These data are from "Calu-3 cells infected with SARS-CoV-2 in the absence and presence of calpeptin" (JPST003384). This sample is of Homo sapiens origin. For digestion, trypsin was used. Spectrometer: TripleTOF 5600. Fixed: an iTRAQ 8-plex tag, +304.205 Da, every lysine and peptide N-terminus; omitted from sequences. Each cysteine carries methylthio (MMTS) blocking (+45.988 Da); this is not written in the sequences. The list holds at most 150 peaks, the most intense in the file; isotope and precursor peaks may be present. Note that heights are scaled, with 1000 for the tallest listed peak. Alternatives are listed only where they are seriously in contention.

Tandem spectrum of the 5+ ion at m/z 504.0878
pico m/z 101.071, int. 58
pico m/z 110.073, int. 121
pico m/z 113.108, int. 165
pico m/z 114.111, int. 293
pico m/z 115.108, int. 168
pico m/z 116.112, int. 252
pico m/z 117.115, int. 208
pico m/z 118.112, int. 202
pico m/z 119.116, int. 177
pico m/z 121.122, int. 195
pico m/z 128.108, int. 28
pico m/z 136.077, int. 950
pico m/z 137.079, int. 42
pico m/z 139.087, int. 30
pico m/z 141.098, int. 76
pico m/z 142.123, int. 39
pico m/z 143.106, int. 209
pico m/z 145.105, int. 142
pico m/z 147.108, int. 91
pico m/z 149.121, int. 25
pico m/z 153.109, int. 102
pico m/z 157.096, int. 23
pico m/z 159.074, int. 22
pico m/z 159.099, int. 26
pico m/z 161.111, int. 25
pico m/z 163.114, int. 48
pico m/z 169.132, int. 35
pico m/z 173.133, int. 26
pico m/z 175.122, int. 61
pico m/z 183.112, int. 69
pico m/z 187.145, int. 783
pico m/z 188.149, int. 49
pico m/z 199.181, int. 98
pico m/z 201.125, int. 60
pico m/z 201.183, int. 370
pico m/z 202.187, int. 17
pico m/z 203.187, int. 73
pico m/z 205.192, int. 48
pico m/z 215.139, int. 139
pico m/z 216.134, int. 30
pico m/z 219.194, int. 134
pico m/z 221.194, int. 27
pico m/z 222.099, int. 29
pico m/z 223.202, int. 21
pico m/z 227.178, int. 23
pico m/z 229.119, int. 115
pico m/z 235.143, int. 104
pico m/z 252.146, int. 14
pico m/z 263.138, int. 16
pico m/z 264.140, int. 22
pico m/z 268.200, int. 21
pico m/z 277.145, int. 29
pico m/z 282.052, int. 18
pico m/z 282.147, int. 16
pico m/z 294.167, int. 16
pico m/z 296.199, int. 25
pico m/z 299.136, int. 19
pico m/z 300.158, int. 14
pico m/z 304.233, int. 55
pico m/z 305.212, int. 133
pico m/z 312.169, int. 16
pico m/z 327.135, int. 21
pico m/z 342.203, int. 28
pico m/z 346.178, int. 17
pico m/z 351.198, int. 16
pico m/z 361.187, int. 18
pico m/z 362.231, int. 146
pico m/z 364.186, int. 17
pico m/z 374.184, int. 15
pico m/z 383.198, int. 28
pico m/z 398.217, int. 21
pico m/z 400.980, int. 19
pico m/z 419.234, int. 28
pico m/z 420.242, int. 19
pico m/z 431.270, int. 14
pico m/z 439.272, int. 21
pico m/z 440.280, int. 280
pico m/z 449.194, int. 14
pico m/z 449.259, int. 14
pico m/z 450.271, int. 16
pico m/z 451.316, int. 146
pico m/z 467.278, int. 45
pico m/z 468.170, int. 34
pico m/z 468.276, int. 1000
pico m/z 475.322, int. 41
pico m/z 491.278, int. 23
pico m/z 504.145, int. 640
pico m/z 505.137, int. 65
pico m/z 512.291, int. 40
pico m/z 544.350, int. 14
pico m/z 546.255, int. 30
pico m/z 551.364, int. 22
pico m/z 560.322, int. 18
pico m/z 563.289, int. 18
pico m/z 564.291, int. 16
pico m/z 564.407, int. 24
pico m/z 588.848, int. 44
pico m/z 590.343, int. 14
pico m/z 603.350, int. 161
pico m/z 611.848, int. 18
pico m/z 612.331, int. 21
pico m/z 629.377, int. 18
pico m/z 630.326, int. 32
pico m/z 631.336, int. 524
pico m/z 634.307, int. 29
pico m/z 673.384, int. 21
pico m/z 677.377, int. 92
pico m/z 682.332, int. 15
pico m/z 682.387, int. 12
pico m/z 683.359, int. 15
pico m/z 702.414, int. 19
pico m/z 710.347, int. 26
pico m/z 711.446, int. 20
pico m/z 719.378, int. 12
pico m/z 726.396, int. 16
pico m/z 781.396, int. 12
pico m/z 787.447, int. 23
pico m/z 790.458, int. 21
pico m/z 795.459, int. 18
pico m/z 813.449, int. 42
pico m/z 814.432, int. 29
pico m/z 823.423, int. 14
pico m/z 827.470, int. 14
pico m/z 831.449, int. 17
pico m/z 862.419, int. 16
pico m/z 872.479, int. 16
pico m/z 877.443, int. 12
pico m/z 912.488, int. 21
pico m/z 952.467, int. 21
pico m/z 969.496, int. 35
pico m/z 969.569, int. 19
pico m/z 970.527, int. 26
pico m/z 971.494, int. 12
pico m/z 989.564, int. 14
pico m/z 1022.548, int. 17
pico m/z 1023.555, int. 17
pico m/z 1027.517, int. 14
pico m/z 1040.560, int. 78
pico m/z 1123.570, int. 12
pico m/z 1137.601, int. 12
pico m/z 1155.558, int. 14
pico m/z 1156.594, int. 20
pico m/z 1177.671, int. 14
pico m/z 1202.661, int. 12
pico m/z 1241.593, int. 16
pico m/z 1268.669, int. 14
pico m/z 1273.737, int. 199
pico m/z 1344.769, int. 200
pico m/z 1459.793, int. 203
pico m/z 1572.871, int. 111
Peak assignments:
451.316: y1
564.407: y2
560.322: y6++
588.848: y7++
1273.737: y8
1344.769: y9
1459.793: y10
1572.871: y11
629.377: y14+++
468.276: b1
631.336: b2
831.449: b4
813.449: b4-H2O
440.280: a1
603.350: a2
702.414: a3
183.112: int(VT-H2O)
187.145: int(TI-CO)
201.125: int(VT)
215.139: int(TI)
229.119: int(ID)
235.143: int(YV-CO)
263.138: int(YV)
294.167: int(HR)
342.203: int(IID)
346.178: int(YVT-H2O)
364.186: int(YVT)
110.073: imm. H
136.077: imm. Y
305.212: tag ion
113.108: reporter
114.111: reporter
115.108: reporter
116.112: reporter
117.115: reporter
118.112: reporter
119.116: reporter
121.122: reporter
137.079: imm. Y isotope
188.149: int(TI-CO) isotope
Proposed sequence: YYVTIIDAPGHRDFIK
Reliability: very high
Chemical formula: C104[13C]14H182N28[15N]2O30; Mass error: -0.9 ppm; Backbone bonds with an ion: 11 of 15; Neutral mass: 2515.403 Da; Stretches of unproven order: V3-T4, H11-F14